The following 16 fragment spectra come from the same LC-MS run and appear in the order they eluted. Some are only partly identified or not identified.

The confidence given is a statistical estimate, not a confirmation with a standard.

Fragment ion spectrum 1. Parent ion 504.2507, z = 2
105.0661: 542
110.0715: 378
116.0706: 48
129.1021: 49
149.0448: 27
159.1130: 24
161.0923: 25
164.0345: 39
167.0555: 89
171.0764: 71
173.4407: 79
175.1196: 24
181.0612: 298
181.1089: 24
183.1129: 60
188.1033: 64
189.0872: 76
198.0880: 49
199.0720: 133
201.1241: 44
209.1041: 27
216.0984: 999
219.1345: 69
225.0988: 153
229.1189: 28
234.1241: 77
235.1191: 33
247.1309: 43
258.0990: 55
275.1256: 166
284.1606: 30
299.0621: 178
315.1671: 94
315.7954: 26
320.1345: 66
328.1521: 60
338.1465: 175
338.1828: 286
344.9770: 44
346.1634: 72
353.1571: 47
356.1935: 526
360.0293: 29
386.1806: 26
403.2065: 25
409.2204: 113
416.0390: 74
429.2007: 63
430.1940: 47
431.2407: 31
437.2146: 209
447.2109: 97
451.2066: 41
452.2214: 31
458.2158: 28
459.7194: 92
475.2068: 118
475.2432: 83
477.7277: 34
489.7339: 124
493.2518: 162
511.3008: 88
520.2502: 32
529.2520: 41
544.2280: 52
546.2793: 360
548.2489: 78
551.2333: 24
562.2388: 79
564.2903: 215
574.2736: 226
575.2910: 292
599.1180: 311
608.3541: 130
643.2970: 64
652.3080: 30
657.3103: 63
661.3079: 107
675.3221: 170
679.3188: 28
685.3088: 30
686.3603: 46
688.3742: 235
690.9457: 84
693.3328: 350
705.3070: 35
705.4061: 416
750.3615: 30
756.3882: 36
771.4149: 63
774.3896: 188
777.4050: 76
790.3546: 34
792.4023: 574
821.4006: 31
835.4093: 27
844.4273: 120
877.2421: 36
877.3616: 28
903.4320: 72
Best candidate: SQVEAHHSL, 98%
Modifications: none | Cleavages seen: 6 of 8 | Taxon: Homo sapiens | Observed mass: 1006.487 Da | Order not shown by the fragments: S1-Q2, S8-L9
Annotated peaks: 216.0984 b2, 792.4023 y7, 356.1935 y3, 110.0715 H immonium, 546.2793 y5-H2O, 693.3328 y6, 338.1828 y3-H2O, 564.2903 y5, 437.2146 int VEAH, 774.3896 y7-H2O, 338.1465 int EAH, 675.3221 y6-H2O, 275.1256 int HH, 493.2518 y4, 225.0988 int HS, 199.0720 b2-NH3, 475.2068 int EAHH, 315.1671 b3, 475.2432 y4-H2O, 903.4320 y8-NH3, 346.1634 int AHH, 219.1345 y2, 320.1345 int EAH-H2O, 188.1033 a2, 198.0880 b2-H2O, 430.1940 b8-NH3^2, 201.1241 y2-H2O, 247.1309 y4^2, 452.2214 y8-NH3^2, 652.3080 b6, 229.1189 int VE, 209.1041 int AH, 386.1806 b7-H2O^2, 181.1089 int AH-CO

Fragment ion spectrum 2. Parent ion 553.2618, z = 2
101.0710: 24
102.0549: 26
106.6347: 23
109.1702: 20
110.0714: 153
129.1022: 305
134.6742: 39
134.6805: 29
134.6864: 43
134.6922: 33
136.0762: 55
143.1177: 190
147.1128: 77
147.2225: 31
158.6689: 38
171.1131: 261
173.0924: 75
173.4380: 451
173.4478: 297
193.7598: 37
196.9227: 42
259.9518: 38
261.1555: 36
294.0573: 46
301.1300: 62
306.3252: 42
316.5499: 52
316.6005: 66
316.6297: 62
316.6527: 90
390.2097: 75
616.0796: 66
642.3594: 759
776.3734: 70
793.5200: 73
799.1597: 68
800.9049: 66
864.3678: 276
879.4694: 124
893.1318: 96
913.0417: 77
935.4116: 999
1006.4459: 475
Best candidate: unassigned
Observed mass: 1104.509 Da

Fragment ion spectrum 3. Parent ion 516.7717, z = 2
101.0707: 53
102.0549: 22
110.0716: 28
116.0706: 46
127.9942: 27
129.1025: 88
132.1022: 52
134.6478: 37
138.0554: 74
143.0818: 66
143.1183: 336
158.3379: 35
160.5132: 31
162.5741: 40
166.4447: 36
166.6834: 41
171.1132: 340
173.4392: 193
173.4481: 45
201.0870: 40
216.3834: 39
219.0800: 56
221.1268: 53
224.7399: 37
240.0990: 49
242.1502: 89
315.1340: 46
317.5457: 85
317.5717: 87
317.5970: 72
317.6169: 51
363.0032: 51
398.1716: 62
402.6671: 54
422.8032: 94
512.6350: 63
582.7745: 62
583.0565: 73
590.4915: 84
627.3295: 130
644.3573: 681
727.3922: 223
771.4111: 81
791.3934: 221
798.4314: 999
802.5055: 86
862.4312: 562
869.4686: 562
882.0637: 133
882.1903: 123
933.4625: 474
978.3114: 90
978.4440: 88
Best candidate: VAAM(ox)QPRML, 95%
Modifications: oxidation on M4 | Cleavages seen: 5 of 8 | Taxon: Homo sapiens | Observed mass: 1031.529 Da | Order not shown by the fragments: Q5-M8
Annotated peaks: 798.4314 y7-CH4SO, 644.3573 y5, 862.4312 y7, 869.4686 y8-CH4SO, 933.4625 y8, 171.1132 b2, 143.1183 a2, 727.3922 y6-CH4SO, 791.3934 y6, 627.3295 y5-NH3, 242.1502 b3, 101.0707 Q immonium, 132.1022 y1

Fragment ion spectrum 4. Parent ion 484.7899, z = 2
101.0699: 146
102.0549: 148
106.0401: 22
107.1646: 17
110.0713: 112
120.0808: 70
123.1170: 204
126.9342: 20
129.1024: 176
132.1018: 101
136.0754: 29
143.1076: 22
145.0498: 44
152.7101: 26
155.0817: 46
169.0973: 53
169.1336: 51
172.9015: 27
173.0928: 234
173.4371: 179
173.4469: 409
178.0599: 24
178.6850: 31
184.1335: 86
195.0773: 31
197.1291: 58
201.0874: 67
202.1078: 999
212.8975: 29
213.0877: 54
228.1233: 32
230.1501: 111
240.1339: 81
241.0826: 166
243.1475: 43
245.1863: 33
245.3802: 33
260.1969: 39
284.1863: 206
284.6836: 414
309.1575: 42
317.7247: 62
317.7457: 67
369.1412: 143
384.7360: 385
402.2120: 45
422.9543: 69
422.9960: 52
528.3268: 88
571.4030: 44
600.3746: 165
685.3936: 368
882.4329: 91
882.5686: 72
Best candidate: unknown
Observed mass: 967.565 Da

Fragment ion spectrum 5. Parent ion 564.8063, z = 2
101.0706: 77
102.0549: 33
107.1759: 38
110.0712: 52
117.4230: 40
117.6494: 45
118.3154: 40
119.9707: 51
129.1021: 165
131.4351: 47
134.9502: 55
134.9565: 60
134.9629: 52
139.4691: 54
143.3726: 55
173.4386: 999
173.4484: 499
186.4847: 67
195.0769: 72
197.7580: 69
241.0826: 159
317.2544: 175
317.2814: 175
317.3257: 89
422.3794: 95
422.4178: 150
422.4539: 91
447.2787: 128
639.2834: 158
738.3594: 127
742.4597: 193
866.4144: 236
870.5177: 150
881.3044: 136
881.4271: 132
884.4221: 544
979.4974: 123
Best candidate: EEQNRVQLL, 90%
Modifications: none | Cleavages seen: 3 of 8 | Taxon: Homo sapiens | Observed mass: 1127.598 Da | Order not shown by the fragments: N4-Q7
Annotated peaks: 884.4221 b7, 866.4144 b7-H2O, 742.4597 y6, 241.0826 b2-H2O, 639.2834 b5-H2O, 870.5177 y7, 738.3594 b6-H2O, 979.4974 b8-H2O, 101.0706 Q immonium, 102.0549 a1

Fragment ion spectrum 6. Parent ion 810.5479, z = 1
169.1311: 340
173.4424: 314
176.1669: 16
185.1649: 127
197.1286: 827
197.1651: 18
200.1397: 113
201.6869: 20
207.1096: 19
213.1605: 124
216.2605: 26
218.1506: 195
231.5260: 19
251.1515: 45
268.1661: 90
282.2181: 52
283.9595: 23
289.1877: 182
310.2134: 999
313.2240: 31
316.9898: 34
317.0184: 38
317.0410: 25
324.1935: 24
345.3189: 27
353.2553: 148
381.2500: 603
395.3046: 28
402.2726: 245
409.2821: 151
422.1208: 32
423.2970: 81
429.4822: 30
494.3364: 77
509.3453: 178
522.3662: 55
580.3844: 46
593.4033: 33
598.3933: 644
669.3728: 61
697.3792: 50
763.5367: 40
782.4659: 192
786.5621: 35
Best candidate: IVPVIAKA, 95%
Modifications: none | Cleavages seen: 5 of 7 | Observed mass: 809.541 Da | Order not shown by the fragments: I1-V2, K7-A8
Annotated peaks: 310.2134 b3, 197.1286 int VP, 598.3933 y6, 381.2500 int PVIA, 402.2726 y4, 218.1506 y2, 289.1877 y3, 509.3453 int PVIAK, 409.2821 b4, 185.1649 a2, 213.1605 b2, 200.1397 y2-H2O, 522.3662 b5, 282.2181 a3, 593.4033 b6, 313.2240 int IAK

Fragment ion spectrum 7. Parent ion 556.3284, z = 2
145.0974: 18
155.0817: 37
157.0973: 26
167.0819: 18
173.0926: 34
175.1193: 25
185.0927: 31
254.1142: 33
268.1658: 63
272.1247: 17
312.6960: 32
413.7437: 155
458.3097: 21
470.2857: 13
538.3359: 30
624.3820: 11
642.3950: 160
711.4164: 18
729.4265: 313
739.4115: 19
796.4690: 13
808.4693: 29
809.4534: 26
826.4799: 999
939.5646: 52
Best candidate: ATLPSSPGLLR, 99%
Modifications: none | Cleavages seen: 6 of 10 | Taxon: Homo sapiens | Observed mass: 1110.642 Da | Order not shown by the fragments: A1-T2, S6-P7, G8-L10
Annotated peaks: 826.4799 y8, 729.4265 y7, 642.3950 y6, 413.7437 y8^2, 268.1658 b3-H2O, 939.5646 y9, 155.0817 b2-H2O, 173.0926 b2, 254.1142 int PSS-H2O, 312.6960 y6-H2O^2, 185.0927 int PS, 538.3359 y5-NH3, 808.4693 y8-H2O, 157.0973 int PS-CO, 809.4534 y8-NH3, 175.1193 y1, 458.3097 y4, 711.4164 y7-H2O, 145.0974 a2, 167.0819 int PS-H2O, 272.1247 int PSS, 470.2857 y9^2, 624.3820 y6-H2O

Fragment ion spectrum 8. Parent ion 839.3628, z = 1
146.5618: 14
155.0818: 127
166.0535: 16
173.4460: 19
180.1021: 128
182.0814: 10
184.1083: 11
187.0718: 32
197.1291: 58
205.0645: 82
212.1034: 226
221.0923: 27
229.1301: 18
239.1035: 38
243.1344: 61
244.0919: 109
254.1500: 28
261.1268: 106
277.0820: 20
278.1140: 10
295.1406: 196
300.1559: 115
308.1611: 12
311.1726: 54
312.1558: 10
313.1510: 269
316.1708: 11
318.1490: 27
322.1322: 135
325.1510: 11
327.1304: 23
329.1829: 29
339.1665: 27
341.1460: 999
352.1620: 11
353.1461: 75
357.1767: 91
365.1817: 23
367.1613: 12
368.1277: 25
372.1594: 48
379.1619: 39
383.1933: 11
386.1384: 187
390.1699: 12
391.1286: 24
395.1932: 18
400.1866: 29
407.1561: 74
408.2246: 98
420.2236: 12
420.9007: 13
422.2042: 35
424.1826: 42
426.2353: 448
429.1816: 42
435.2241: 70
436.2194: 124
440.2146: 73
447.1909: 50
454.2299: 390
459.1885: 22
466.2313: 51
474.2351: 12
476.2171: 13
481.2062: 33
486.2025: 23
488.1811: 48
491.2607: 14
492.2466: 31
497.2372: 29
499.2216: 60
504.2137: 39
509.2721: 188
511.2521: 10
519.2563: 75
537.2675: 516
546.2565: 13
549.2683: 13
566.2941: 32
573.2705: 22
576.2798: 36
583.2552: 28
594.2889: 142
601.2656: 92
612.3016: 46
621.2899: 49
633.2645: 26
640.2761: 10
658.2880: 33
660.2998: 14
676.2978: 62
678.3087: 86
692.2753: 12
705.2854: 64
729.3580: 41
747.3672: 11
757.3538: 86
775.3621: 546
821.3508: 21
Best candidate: PGGELM(ox)GY, 95%
Modifications: oxidation on M6 | Cleavages seen: 6 of 7 | Taxon: Homo sapiens | Observed mass: 838.356 Da | Order not shown by the fragments: P1-G2
Annotated peaks: 341.1460 b4, 775.3621 parent-CH4SO, 537.2675 b6-CH4SO, 426.2353 a5, 454.2299 b5, 313.1510 a4, 212.1034 b3, 386.1384 y3, 594.2889 b7-CH4SO, 155.0818 b2, 436.2194 b5-H2O, 300.1559 int GEL, 244.0919 int GGE, 601.2656 b6, 357.1767 int GGEL, 678.3087 y7-CH4SO, 435.2241 y4-CH4SO, 499.2216 y4, 447.1909 int GELM(ox), 621.2899 y6-CH4SO, 372.1594 int ELM(ox)-H2O, 239.1035 y2, 658.2880 b7, 583.2552 b6-H2O, 221.0923 y2-H2O, 318.1490 int LM(ox)G, 368.1277 y3-H2O, 573.2705 a6, 821.3508 parent-H2O, 390.1699 int ELM(ox), 184.1083 a3, 182.0814 y1, 640.2761 b7-H2O

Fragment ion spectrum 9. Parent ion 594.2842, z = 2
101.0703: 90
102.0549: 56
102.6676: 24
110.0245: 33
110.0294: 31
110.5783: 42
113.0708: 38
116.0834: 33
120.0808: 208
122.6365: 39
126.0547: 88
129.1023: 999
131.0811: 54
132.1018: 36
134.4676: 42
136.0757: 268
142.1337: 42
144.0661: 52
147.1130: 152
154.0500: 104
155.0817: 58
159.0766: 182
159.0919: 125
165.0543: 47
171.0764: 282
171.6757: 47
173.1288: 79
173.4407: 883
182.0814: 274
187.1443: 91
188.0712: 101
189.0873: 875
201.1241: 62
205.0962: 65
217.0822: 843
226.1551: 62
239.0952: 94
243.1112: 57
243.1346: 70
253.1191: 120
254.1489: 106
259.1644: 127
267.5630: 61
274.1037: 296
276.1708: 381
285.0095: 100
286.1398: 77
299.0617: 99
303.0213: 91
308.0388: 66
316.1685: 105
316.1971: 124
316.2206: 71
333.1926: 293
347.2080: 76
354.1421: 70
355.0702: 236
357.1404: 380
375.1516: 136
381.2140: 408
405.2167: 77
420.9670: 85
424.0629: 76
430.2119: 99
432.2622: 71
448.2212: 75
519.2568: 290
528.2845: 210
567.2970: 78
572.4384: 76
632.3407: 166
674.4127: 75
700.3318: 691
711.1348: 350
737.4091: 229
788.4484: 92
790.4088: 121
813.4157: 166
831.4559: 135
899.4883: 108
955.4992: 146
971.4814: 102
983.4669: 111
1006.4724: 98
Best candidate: unidentified
Observed mass: 1186.554 Da

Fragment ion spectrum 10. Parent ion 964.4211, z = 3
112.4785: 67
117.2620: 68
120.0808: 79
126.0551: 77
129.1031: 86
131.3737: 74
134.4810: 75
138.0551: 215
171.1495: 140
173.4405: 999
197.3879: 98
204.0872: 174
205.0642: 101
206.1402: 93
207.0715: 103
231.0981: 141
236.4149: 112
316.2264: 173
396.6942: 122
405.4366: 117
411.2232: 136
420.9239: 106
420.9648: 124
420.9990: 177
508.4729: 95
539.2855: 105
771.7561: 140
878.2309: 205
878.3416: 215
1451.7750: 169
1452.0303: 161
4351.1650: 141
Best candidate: unidentified
Observed mass: 2890.241 Da

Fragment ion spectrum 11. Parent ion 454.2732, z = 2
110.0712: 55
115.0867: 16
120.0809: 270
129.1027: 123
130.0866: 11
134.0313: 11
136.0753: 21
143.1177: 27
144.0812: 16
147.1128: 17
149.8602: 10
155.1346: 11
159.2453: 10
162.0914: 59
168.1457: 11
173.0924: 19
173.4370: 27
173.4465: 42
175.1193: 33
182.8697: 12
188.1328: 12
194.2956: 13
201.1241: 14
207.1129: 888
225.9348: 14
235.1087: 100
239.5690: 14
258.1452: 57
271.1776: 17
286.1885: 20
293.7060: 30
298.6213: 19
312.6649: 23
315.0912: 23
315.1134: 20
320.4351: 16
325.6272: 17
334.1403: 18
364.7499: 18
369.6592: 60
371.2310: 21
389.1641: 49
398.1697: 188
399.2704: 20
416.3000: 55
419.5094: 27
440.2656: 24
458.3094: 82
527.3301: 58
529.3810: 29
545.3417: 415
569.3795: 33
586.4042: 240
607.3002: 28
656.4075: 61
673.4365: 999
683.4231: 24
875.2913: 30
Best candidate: no confident match
Observed mass: 906.532 Da

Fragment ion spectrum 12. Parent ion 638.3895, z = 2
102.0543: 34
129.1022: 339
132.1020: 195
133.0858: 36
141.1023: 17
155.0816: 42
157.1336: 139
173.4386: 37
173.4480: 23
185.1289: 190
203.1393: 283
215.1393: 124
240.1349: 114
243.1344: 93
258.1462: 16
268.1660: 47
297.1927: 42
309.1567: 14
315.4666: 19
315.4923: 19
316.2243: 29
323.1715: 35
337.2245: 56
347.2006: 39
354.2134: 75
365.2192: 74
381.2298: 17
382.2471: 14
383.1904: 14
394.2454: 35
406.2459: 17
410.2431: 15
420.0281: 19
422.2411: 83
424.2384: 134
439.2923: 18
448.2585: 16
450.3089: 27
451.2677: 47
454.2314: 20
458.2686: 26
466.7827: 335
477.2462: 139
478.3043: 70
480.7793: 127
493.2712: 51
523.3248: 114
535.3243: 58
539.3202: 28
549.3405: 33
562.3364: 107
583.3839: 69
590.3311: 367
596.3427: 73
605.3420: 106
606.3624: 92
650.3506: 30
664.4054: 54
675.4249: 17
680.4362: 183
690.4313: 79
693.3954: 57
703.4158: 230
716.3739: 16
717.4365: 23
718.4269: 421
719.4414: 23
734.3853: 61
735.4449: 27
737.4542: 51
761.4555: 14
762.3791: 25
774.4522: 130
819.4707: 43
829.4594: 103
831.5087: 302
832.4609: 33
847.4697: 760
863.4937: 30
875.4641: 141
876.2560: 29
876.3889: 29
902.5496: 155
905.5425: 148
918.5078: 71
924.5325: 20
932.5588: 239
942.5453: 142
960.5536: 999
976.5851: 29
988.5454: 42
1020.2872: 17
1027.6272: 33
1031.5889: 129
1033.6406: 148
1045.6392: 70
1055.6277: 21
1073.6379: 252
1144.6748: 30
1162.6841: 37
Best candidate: IEKPAGPPGILAL, 99%
Modifications: none | Cleavages seen: 10 of 12 | Taxon: Homo sapiens | Observed mass: 1274.764 Da | Order not shown by the fragments: P4-A5, P8-G9
Annotated peaks: 960.5536 b10, 847.4697 b9, 203.1393 y2, 1073.6379 b11, 932.5588 a10, 132.1020 y1, 185.1289 y2-H2O, 680.4362 y7, 905.5425 y10, 1033.6406 y11, 942.5453 b10-H2O, 477.2462 int PAGPPG, 424.2384 b9^2, 480.7793 b10^2, 215.1393 a2, 240.1349 int EK-H2O, 829.4594 b9-H2O, 243.1344 b2, 354.2134 int KPAG, 365.2192 int PPGI, 596.3427 b6, 1045.6392 a11, 478.3043 int PPGIL, 583.3839 y6, 693.3954 b7, 737.4542 y8, 268.1660 int PGI, 819.4707 a9, 155.0816 int GP, 297.1927 int KPA, 347.2006 b7^2, 1162.6841 y12, 323.1715 int PAGP, 102.0543 E immonium, 549.3405 int PPGILA, 1144.6748 b12, 316.2243 y3, 539.3202 b5, 1055.6277 b11-H2O, 258.1462 int EK, 309.1567 int GPPG

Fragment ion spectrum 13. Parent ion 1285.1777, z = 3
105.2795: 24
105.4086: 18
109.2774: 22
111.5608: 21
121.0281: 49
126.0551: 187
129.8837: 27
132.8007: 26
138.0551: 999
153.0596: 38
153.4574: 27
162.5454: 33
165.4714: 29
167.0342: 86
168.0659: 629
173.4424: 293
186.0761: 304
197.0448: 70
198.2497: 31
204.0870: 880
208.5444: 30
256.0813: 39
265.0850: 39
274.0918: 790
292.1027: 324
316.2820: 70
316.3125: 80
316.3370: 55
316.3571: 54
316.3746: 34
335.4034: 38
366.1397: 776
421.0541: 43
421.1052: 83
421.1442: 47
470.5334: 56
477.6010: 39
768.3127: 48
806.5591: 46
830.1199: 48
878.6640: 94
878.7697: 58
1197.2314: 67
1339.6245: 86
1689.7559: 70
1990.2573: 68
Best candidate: no reliable match
Observed mass: 3852.511 Da

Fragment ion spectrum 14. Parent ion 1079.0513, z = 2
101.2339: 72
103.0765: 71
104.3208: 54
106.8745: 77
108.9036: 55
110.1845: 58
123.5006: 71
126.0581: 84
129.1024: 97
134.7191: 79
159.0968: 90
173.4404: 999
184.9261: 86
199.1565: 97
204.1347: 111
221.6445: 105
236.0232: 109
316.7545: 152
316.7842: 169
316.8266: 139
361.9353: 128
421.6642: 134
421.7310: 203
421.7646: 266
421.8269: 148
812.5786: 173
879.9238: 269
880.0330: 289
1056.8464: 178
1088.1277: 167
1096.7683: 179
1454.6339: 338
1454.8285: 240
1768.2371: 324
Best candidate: no peptide assigned
Observed mass: 2156.088 Da

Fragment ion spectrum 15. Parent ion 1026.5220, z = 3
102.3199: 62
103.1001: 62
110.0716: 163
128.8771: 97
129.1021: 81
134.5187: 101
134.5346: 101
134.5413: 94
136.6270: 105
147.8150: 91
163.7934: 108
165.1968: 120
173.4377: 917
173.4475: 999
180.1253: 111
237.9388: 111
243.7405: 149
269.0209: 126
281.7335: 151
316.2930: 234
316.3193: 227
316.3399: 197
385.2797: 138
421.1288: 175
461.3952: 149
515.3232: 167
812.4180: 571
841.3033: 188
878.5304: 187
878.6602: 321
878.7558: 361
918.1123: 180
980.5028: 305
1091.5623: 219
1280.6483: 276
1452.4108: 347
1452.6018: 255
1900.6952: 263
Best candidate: none found
Observed mass: 3076.544 Da

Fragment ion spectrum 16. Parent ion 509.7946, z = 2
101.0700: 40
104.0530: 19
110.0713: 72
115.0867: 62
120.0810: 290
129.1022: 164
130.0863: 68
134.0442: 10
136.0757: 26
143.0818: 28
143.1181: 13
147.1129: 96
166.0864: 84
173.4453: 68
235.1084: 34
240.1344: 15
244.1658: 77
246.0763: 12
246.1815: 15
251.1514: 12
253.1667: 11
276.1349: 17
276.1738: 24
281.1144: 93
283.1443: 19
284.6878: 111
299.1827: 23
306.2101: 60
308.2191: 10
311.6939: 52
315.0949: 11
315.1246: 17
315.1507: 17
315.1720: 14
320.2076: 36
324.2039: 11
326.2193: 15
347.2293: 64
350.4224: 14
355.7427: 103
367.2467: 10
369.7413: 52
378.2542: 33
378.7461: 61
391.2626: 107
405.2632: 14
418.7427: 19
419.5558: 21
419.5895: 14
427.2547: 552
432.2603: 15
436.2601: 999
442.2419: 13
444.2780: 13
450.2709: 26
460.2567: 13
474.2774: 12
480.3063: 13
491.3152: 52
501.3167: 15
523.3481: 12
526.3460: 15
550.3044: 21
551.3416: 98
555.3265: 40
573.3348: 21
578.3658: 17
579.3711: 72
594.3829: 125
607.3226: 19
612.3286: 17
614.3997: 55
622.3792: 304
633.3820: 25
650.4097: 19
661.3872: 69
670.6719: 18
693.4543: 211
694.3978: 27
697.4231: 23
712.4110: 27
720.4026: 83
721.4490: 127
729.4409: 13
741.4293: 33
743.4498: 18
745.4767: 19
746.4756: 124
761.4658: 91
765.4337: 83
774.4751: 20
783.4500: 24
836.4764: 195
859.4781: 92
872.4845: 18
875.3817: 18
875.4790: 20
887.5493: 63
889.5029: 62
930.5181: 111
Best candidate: unknown
Observed mass: 1017.575 Da

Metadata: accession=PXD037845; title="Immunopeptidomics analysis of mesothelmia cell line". Species of origin: Homo sapiens. Data were acquired on peptides that had not been treated with a protease. Acquired on Orbitrap Fusion.